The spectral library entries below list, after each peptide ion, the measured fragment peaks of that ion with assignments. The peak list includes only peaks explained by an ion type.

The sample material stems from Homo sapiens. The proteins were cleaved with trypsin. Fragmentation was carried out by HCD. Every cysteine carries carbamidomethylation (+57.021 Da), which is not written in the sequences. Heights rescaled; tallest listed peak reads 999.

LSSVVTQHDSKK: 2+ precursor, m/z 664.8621
    x=129.103 | height=150 | label=y1-H2O+
    x=147.111 | height=120 | label=y1+
    x=201.125 | height=208 | label=b2+
    x=230.116 | height=999 | label=int TQ
    x=270.147 | height=319 | label=b3-H2O+
    x=369.216 | height=234 | label=b4-H2O+
    x=564.803 | height=339 | label=y10++
    x=608.322 | height=447 | label=y11++
    x=614.331 | height=212 | label=y5+
    x=843.437 | height=953 | label=y7+
    x=942.511 | height=751 | label=y8+
    x=967.470 | height=162 | label=b9+
    x=1041.565 | height=289 | label=y9+
    x=1128.616 | height=302 | label=y10+
    x=1215.623 | height=222 | label=y11+
Confidence: 0.99